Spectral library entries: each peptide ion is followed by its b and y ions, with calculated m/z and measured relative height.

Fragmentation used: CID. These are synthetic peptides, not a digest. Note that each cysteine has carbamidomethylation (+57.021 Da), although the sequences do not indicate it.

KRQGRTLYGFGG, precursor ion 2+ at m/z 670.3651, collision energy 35
peak(280.129, 12) [y3];
peak(285.203, 24) [b2];
peak(337.151, 6) [y4];
peak(364.220, 4) [b6++];
peak(413.262, 8) [b3];
peak(420.762, 12) [b7++];
peak(464.238, 2) [y9++];
peak(470.283, 8) [b4];
peak(500.214, 27) [y5];
peak(502.293, 17) [b8++];
peak(530.804, 31) [b9++];
peak(604.338, 19) [b10++];
peak(606.318, 66) [y11++];
peak(613.298, 9) [y6];
peak(626.385, 19) [b5];
peak(632.849, 66) [b11++];
peak(714.346, 6) [y7];
peak(727.432, 4) [b6];
peak(840.516, 2) [b7];
peak(870.447, 8) [y8];
peak(927.468, 39) [y9];
peak(1003.580, 2) [b8];
peak(1055.527, 100) [y10];
peak(1060.601, 1) [b9];
peak(1207.669, 1) [b10];
peak(1211.628, 2) [y11];
peak(1264.691, 1) [b11]

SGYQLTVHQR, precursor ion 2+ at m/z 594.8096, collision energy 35
peak(175.119, 2) [y1];
peak(303.178, 20) [y2];
peak(308.124, 11) [b3];
peak(320.680, 1) [y5++];
peak(377.222, 2) [y6++];
peak(436.183, 13) [b4];
peak(440.236, 65) [y3];
peak(441.251, 16) [y7++];
peak(522.783, 26) [y8++];
peak(539.305, 41) [y4];
peak(549.267, 15) [b5];
peak(551.294, 10) [y9++];
peak(640.353, 100) [y5];
peak(650.314, 6) [b6];
peak(749.383, 4) [b7];
peak(753.437, 70) [y6];
peak(881.495, 20) [y7];
peak(886.442, 20) [b8];
peak(1014.500, 9) [b9];
peak(1044.558, 1) [y8];
peak(1101.580, 1) [y9]

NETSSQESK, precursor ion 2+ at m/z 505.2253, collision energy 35
peak(147.113, 3) [y1];
peak(234.145, 7) [y2];
peak(244.093, 56) [b2];
peak(345.140, 18) [b3];
peak(363.187, 1) [y3];
peak(383.682, 5) [y7++];
peak(432.173, 2) [b4];
peak(448.204, 3) [y8++];
peak(491.246, 19) [y4];
peak(519.205, 3) [b5];
peak(578.278, 5) [y5];
peak(665.310, 30) [y6];
peak(766.358, 100) [y7];
peak(776.306, 1) [b7];
peak(863.338, 4) [b8];
peak(895.400, 3) [y8]

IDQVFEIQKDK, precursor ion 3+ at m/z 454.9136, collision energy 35
peak(147.113, 1) [y1];
peak(229.118, 9) [b2];
peak(259.650, 1) [y4++];
peak(262.140, 1) [y2];
peak(316.192, 2) [y5++];
peak(357.177, 4) [b3];
peak(380.714, 1) [y6++];
peak(390.235, 1) [y3];
peak(454.248, 1) [y7++];
peak(456.245, 1) [b4];
peak(503.782, 19) [y8++];
peak(518.293, 2) [y4];
peak(551.301, 1) [b9++];
peak(567.811, 72) [y9++];
peak(603.314, 1) [b5];
peak(608.814, 3) [b10++];
peak(625.325, 100) [y10++];
peak(631.377, 3) [y5];
peak(732.356, 1) [b6];
peak(760.420, 1) [y6];
peak(845.440, 1) [b7];
peak(907.488, 1) [y7];
peak(973.499, 1) [b8];
peak(1006.557, 1) [y8]

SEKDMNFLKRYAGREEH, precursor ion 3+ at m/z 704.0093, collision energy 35
peak(217.082, 1) [b2];
peak(285.119, 1) [y2];
peak(314.146, 1) [y5++];
peak(345.177, 1) [b3];
peak(353.147, 1) [b6++];
peak(414.162, 1) [y3];
peak(460.204, 9) [b4];
peak(483.223, 1) [b8++];
peak(509.247, 6) [y8++];
peak(547.271, 1) [b9++];
peak(570.263, 1) [y4];
peak(573.294, 6) [y9++];
peak(591.244, 2) [b5];
peak(625.322, 1) [b10++];
peak(629.836, 4) [y10++];
peak(698.322, 2) [y6];
peak(703.370, 1) [y11++];
peak(706.853, 1) [b11++];
peak(742.372, 4) [b12++];
peak(760.392, 15) [y12++];
peak(770.882, 1) [b13++];
peak(825.912, 56) [y13++];
peak(848.933, 2) [b14++];
peak(852.356, 1) [b7];
peak(861.385, 5) [y7];
peak(883.426, 100) [y14++];
peak(913.454, 6) [b15++];
peak(947.473, 47) [y15++];
peak(965.440, 2) [b8];
peak(977.976, 18) [b16++];
peak(1011.994, 1) [y16++];
peak(1017.486, 1) [y8];
peak(1093.535, 1) [b9];
peak(1249.636, 1) [b10];
peak(1258.665, 1) [y10];
peak(1540.758, 1) [b13]